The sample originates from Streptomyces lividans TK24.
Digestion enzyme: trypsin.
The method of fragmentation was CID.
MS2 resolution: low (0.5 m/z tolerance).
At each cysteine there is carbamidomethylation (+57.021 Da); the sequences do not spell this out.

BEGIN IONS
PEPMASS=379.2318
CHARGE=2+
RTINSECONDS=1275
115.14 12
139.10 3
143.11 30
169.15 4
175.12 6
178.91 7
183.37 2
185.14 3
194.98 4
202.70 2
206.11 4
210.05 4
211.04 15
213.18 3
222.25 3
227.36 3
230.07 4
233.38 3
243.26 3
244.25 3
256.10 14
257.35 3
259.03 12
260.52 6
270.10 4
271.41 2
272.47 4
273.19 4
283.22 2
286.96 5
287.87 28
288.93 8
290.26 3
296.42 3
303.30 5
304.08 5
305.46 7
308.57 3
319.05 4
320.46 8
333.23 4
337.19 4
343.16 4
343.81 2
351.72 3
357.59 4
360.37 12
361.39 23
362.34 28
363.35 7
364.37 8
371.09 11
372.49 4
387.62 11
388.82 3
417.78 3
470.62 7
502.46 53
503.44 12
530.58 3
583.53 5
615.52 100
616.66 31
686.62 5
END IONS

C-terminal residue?
Arginine, written R.

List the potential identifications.
1. AALDVIR (95%)

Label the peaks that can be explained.
615.52 = y5, 502.46 = y4, 616.66 = y5 13C, 143.11 = b2, 256.10 = b3, 503.44 = y4 13C, 115.14 = a2, 175.12 = y1

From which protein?
Serine hydroxymethyltransferase (glyA3, A0ABM5R141), residues 14 to 20; the same sequence is also encoded elsewhere (other genes: 1).

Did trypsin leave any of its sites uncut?
No, none.

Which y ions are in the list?
y1, y4 and y5.